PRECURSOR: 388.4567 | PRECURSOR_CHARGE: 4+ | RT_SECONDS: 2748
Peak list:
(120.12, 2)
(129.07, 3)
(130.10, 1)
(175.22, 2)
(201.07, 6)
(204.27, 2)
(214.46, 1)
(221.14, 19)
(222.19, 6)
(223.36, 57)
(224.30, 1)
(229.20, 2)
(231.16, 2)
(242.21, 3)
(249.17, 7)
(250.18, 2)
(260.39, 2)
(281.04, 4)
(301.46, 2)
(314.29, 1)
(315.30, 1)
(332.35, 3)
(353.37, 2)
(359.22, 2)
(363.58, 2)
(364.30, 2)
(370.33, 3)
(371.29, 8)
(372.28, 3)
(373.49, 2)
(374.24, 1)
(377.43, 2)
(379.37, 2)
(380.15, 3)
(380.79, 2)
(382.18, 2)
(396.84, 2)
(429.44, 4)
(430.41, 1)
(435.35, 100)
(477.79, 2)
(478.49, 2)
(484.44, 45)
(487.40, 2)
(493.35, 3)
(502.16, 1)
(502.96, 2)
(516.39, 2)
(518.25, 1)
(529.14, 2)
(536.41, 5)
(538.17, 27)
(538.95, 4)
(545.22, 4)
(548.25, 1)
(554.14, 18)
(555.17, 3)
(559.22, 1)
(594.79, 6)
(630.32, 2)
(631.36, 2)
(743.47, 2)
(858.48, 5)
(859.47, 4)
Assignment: TFDLAEKADDLKGK, 99%
PTMs: none | Calculated monoisotopic mass: 1549.7988 Da | Share of listed intensity explained: 58% | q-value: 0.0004 | Observed mass: 1549.798 Da
Matched peaks: {"204.27": "y2", "332.35": "y3", "223.36": "y4++", "538.17": "y10++", "435.35": "y12+++", "249.17": "b2", "364.30": "b3", "554.14": "b10++", "129.07": "y1-H2O", "858.48": "b8-H2O", "221.14": "a2"}

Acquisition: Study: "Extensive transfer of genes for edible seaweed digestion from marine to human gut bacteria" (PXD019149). In terms of species, the sample is from Bacteroides thetaiotaomicron. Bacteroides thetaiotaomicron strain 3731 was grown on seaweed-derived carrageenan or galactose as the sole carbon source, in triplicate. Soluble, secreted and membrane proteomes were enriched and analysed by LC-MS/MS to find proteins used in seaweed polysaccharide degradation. Cells harvested in mid-exponential phase; soluble proteome by sonication, then SDS-PAGE with 10 gel slices and trypsin digestion; nano-UPLC C18 reversed-phase on LTQ-Orbitrap. Conditions of this sample: strain: 3731. Protein digestion was performed with trypsin. Data were collected with CID fragmentation on LTQ Orbitrap Classic. Fragment m/z values are accurate only to about 0.5.